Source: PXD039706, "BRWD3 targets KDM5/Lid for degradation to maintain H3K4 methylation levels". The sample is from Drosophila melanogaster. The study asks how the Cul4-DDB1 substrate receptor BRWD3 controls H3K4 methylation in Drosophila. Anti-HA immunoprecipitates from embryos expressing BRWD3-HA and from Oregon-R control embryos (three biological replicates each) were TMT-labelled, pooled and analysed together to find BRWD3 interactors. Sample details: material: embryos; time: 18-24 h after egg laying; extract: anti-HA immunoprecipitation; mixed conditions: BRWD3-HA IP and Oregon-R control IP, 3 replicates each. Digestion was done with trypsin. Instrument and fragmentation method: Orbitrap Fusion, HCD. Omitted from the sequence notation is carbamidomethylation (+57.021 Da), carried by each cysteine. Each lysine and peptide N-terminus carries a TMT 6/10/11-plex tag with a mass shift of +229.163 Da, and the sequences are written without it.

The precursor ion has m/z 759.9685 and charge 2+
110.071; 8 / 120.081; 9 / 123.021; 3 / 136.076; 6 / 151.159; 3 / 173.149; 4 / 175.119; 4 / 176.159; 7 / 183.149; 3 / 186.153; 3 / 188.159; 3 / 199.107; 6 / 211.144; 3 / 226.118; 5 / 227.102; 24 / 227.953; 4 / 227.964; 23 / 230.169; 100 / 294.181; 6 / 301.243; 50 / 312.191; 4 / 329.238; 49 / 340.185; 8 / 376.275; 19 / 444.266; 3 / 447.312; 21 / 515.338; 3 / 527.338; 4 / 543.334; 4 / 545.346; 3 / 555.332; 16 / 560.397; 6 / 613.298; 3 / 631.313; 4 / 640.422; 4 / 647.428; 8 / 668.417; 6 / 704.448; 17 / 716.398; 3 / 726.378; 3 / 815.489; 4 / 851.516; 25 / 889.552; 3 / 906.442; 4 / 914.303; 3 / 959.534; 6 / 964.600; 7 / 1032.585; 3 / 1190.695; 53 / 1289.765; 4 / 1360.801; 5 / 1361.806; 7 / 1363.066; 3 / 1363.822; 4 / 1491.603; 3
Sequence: VPEIFGSIAK (0.99)
Modified residues: only the fixed ones
Formula: C66[13C]8H121N13[15N]2O18
Error: +0.1 ppm
Bond coverage: 8 of 9
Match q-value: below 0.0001
Fragment matches: F immonium 120.081, PE-CO internal 199.107, PE internal 227.102, tag ion 230.169, a1 301.243, b1 329.238, PEI internal 340.185, y1 376.275, y2 447.312, a3 527.338, b3 555.332, y3 560.397, a4 640.422, y4 647.428, b4 668.417, y5 704.448, b5 815.489, y6 851.516, b7 959.534, y7 964.600, y9 1190.695